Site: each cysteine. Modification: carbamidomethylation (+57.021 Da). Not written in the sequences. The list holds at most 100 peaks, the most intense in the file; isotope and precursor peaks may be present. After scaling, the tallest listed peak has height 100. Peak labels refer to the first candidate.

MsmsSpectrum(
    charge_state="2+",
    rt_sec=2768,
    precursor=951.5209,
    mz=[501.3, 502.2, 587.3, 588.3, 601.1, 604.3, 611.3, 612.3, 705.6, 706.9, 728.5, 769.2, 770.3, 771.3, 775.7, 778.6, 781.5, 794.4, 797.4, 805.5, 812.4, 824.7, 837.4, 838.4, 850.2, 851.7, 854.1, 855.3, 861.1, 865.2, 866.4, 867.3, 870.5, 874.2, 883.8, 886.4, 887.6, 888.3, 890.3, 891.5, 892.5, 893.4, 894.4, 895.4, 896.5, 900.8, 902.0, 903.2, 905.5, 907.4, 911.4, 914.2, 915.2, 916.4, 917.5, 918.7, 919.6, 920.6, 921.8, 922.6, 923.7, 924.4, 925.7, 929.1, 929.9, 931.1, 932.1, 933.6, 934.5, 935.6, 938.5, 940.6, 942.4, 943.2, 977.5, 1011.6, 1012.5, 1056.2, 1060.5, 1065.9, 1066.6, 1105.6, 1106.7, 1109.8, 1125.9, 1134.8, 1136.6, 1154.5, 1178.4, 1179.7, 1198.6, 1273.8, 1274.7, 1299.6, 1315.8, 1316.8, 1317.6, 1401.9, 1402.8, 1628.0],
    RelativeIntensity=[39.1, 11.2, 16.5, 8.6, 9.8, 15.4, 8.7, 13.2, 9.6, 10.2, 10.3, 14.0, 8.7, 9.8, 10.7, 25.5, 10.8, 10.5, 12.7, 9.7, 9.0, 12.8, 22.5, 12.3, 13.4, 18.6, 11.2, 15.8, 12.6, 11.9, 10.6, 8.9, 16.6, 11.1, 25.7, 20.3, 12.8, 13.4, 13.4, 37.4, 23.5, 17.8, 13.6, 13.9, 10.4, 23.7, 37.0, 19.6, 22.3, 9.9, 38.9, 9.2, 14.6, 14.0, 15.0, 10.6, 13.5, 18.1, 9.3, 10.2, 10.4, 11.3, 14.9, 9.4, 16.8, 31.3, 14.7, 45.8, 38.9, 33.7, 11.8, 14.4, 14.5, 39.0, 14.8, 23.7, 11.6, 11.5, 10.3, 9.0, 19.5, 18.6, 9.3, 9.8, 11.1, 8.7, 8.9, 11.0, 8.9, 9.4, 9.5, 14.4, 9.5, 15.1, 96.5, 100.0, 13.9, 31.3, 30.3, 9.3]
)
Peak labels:
501.3	y4
728.5	y6 +VQ
891.5	y7 +Y
1105.6	y9 +TI
1315.8	y11 +PL
794.4	y14++ +SGK
851.7	y15++ +N
587.3	b6
797.4	b8 +PL
1011.6	b10 +TI
1273.8	b12 +YV
1401.9	b13 +Q
1628.0	b15 +PE
611.3	y5-H2O
612.3	y5-NH3
502.2	y4 iso1
892.5	y7 iso1
1012.5	b10 iso1
1106.7	y9 iso1
1274.7	b12 iso1
1316.8	y11 iso1
1402.8	b13 iso1
Best candidate: ISNSGKPLTIYVQPEQK - 0.99
Formula: C85H140N22O27
Monoisotopic mass: 1901.0258 Da
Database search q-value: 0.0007
Protein's organism: Homo sapiens

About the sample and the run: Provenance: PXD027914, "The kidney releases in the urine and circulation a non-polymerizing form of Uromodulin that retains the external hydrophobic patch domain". Organism: Homo sapiens. Proteins were subjected to digestion with trypsin. Method used for fragmentation: CID. Low-resolution MS/MS; allow 0.5 m/z on fragment masses.